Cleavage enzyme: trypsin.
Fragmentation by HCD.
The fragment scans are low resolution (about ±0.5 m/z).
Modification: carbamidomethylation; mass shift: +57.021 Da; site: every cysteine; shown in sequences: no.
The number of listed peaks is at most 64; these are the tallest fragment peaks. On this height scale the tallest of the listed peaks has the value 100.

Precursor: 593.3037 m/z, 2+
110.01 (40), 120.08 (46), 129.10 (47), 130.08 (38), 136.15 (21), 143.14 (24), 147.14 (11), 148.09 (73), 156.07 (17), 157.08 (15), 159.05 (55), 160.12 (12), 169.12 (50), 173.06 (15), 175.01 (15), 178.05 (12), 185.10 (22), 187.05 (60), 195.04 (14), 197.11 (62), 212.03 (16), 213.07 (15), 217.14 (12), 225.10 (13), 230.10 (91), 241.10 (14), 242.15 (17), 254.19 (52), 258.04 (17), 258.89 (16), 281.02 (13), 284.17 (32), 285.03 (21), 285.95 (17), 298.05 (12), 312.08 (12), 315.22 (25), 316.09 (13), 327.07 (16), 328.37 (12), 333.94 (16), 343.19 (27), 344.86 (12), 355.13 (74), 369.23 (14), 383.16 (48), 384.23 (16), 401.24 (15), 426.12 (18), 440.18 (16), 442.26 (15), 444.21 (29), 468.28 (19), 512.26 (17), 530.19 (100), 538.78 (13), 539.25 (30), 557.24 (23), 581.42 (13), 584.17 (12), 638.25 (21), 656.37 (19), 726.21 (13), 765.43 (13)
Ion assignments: 148.09 y1+ +E, 530.19 y5+, 159.05 b2+ +TG, 230.10 b3+ +A, 343.19 b4+ +I, 442.26 b5+ +V, 557.24 b6+ +D, 656.37 b7+ +V, 512.26 y5-H2O+, 212.03 b3-H2O+, 539.25 b6-H2O+, 315.22 a4+
Rank 1: TGAIVDVPVGEE (0.99)
PTMs: none; Chemical formula: C51H84N12O20; Precursor mass error: +0.3 ppm; Intensity explained: 29%; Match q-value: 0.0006; Peptide ends: one end was not made by the enzyme; Order taken from the database: T1-G2, P8-E11